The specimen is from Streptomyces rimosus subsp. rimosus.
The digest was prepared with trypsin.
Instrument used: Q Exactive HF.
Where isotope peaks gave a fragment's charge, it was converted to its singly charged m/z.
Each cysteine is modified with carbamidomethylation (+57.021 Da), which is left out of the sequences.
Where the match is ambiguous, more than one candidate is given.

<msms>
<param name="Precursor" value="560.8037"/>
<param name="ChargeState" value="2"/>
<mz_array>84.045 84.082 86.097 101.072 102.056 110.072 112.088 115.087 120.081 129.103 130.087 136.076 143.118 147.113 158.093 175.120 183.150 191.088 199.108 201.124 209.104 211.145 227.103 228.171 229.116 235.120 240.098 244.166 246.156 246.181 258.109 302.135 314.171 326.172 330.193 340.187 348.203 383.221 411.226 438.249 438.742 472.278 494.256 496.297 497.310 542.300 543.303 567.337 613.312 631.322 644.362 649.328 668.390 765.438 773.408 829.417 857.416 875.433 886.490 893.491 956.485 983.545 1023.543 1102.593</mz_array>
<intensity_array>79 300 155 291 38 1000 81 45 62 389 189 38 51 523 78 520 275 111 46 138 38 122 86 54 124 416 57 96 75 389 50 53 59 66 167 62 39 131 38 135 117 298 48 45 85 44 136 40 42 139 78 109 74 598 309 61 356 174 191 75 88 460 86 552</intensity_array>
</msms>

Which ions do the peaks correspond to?
84.045: imm E-H2O
84.082: imm K-NH3
86.097: imm L/I
102.056: imm E
110.072: imm H
129.103: y1-H2O
130.087: y1-NH3
147.113: y1
183.150: int PI-CO
199.108: int TP
211.145: int PI
227.103: int PE
228.171: y2-H2O
235.120: b2
246.181: y2
302.135: int EAT
314.171: y6-NH3^2
326.172: int PEV
330.193: b3-H2O
340.187: int PIE
348.203: b3
411.226: int PIEA
472.278: y4
631.322: b6-H2O
644.362: y6
649.328: b6
773.408: y7
857.416: b8-H2O
875.433: b8
886.490: y8
956.485: b9-H2O
983.545: y9

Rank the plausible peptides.
HPIEATPEVK - 0.99

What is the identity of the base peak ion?
m/z 110.072: imm H, the immonium ion of histidine.